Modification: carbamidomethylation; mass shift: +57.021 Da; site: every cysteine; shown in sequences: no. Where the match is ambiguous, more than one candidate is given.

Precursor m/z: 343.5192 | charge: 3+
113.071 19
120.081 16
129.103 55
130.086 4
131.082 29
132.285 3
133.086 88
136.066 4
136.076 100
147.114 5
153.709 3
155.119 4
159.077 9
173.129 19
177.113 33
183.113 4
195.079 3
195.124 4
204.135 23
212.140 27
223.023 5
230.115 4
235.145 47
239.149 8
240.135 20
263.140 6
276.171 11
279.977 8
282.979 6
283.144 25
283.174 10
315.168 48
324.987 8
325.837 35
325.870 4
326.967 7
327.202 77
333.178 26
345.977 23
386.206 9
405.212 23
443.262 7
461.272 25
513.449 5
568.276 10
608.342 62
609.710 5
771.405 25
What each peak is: y1 +K (147.114), y2 +G (204.135), y3 +E (333.178), y4 +K (461.272), y5 +F (608.342), y6 +Y (771.405), y6++ (386.206), b2 +GT (159.077), b5 +VYF (568.276), y1-H2O (129.103), y1-NH3 (130.086), y3-H2O (315.168), y4-H2O (443.262), b3-H2O (240.135), a2 (131.082), internal VY-CO (235.145), internal VY (263.140), internal FK (276.171), internal FKE (405.212), immonium F (120.081), immonium Y (136.076)
Proposed peptides: {"GTVYFKEGK": 0.99}
Modified residues: none
Chemical formula: C48H73N11O14
Precursor error: +1.9 ppm
Matched intensity: 56%
From protein: Peptidyl-prolyl cis-trans isomerase FKBP4 (FKBP4, Q02790)

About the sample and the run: Origin (species): Homo sapiens. The digesting enzyme was trypsin. Ion dissociation was performed by HCD.